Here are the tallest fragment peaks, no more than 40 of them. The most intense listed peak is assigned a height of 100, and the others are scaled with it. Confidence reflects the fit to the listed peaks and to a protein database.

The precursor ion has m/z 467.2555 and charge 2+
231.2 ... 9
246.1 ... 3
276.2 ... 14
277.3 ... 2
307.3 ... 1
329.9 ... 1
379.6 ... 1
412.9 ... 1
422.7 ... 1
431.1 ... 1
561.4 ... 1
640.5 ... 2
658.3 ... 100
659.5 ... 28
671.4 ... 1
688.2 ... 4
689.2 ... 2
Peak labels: 246.1: y2+; 276.2: b2+; 640.5: y6-H2O+; 658.3: y6+; 659.5: y6+ isotope; 688.2: b6+; 689.2: b6+ isotope
Potential peptides:
- FKPGEEVK | 75%
Measured neutral mass: 932.496 Da

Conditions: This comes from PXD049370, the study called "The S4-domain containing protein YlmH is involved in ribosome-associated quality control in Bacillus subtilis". The sample derives from Bacillus subtilis subsp. subtilis str. 168. Enzyme: trypsin. Spectrometer: Q Exactive Plus. Fragment masses are of low resolution, good to about 0.5 m/z.